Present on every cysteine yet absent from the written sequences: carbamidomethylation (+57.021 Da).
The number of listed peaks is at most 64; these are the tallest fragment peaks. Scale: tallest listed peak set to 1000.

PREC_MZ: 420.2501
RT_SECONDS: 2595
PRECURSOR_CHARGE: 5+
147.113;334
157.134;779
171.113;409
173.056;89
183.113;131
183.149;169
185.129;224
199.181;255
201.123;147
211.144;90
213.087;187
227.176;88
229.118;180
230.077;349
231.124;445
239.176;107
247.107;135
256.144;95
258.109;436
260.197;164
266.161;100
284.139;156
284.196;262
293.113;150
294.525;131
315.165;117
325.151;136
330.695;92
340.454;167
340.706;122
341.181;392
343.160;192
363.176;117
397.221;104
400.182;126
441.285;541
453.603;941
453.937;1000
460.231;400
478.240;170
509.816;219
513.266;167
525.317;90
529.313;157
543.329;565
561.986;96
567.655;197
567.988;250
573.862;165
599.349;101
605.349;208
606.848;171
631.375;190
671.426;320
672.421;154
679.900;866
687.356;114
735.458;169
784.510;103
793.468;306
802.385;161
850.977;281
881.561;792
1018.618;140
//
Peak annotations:
m/z 147.113: y1 +K
m/z 260.197: y2 +L
m/z 543.329: y4 +PW
m/z 671.426: y5 +K
m/z 784.510: y6 +I
m/z 881.561: y7 +P
m/z 441.285: y7^2+
m/z 294.525: y7^3+
m/z 1018.618: y8 +H
m/z 509.816: y8^2+
m/z 573.862: y9^2+ +K
m/z 631.375: y10^2+ +D
m/z 679.900: y11^2+ +P
m/z 453.603: y11^3+
m/z 793.468: y14^2+ +GGL
m/z 529.313: y14^3+
m/z 850.977: y15^2+ +D
m/z 567.655: y15^3+
m/z 605.349: y16^3+ +L
m/z 171.113: b2 +VA
m/z 284.196: b3 +I
m/z 525.317: y4-18
m/z 157.134: int(AI-28)
m/z 173.056: int(DG)
m/z 183.149: int(LP-28)
m/z 185.129: int(AI)
m/z 199.181: int(IL-28)
m/z 201.123: int(LD-28)
m/z 211.144: int(LP)
m/z 213.087: int(PD)
m/z 227.176: int(IL)
m/z 229.118: int(LD)
m/z 230.077: int(DGG)
m/z 256.144: int(PW-28)
m/z 266.161: int(KH)
m/z 284.139: int(PW)
m/z 341.181: int(PDK)
m/z 343.160: int(LDGG)
m/z 397.221: int(PWL)
m/z 478.240: int(PDKH)
m/z 735.458: int(PIKPWL)
m/z 453.937: y11^3+ 13C
m/z 567.988: y15^3+ 13C
m/z 672.421: y5 13C
Shortlist: {"VAILDGGLPDKHPIKPWLK": "confident, 99%"}
Matched intensity: 78%
Bond coverage: 14 of 18
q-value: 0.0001
Species: Photorhabdus laumondii

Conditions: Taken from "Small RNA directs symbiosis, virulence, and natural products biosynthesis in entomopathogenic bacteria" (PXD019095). Species sampled: Photorhabdus laumondii. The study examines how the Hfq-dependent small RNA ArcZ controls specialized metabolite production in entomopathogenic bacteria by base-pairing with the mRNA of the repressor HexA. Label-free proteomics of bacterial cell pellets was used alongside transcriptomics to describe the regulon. Proteins were subjected to digestion with trypsin. Acquisition was done on Q Exactive.